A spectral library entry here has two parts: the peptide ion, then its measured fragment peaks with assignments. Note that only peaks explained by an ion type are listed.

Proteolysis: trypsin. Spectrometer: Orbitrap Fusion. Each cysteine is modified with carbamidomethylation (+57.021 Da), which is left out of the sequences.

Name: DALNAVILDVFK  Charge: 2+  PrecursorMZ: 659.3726
120.081 47 imm(F)
129.103 19 y1-H2O
147.113 22 y1
159.076 57 a2
187.071 100 b2
294.182 23 y2
485.239 14 b5
621.361 23 y5
734.443 23 y6
833.504 42 y7
1018.587 23 y9
Certainty: 0.99